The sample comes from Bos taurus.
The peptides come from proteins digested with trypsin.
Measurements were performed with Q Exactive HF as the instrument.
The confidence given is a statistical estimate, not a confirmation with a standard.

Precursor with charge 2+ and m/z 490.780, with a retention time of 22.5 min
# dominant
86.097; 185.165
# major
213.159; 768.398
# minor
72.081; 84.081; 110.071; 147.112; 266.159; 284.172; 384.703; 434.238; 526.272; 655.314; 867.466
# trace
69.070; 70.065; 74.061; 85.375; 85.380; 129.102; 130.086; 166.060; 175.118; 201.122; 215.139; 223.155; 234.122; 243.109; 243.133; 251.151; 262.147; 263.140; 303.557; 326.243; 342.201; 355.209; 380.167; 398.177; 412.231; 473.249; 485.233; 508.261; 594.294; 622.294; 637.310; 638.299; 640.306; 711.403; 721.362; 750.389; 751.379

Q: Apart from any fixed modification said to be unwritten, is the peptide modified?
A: No, there is none to report.

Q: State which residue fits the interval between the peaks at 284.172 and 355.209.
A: Spacing 71.037 -> alanine (A), residue mass 71.037.

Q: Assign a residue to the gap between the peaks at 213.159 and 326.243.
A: Subtraction gives 113.084, which matches the residue mass of leucine or isoleucine (L/I) (113.084).

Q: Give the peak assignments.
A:
147.112 → y1
284.172 → y2
355.209 → y3
412.231 → y4
526.272 → y5
655.314 → y6
768.398 → y7
384.703 → y7^2
867.466 → y8
434.238 → y8^2
213.159 → b2
326.243 → b3
129.102 → y1-H2O
130.086 → y1-NH3
266.159 → y2-H2O
637.310 → y6-H2O
750.389 → y7-H2O
751.379 → y7-NH3
185.165 → a2
215.139 → int. LE-CO
243.109 → int. NGA
243.133 → int. LE
342.201 → int. VLE
380.167 → int. NGAH
72.081 → V immonium
84.081 → K-NH3 immonium
86.097 → L/I immonium
110.071 → H immonium

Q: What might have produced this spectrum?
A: {"IVLENGAHK": "confident"}

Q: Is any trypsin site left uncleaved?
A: Count: 0.

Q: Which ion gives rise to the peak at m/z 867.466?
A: The signal at m/z 867.466 corresponds to y8, namely the last 8 residues (VLENGAHK), charge 1+.

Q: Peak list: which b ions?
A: b2 and b3.